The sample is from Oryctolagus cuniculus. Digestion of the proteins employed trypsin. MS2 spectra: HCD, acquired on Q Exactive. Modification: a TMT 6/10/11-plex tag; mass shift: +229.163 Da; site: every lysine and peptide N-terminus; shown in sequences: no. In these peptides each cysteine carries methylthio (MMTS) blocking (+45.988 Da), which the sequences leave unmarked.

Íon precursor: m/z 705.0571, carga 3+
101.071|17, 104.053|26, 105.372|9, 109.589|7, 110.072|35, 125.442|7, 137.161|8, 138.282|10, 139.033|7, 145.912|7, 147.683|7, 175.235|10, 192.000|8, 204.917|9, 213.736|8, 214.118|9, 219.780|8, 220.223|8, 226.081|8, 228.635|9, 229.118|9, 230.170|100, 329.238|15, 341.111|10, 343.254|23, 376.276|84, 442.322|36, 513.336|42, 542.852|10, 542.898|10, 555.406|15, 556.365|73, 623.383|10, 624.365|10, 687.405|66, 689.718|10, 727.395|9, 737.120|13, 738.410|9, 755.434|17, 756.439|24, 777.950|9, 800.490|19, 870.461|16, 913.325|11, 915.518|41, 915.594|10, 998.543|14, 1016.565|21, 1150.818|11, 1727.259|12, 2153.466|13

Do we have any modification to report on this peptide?
Nope.

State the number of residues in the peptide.
Peptide length = 14 residues.

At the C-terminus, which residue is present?
That is lysine (K).

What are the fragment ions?
376.276: y1 +K, 513.336: y2 +H, 755.434: y4 +NQ, 870.461: y5 +D, 343.254: b1 +L, 442.322: b2 +V, 556.365: b3 +N, 687.405: b4 +M, 800.490: b5 +L, 915.518: b6 +D, 1016.565: b7 +T, 623.383: y3-H2O, 624.365: y3-NH3, 738.410: y4-NH3, 214.118: int. VN, 229.118: int. LD, 101.071: Imm-Q, 104.053: Imm-M, 110.072: Imm-H, 230.170: cleaved tag

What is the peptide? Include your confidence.
1) LVNMLDTVQDNQHK (99%)

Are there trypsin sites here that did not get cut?
No missed sites.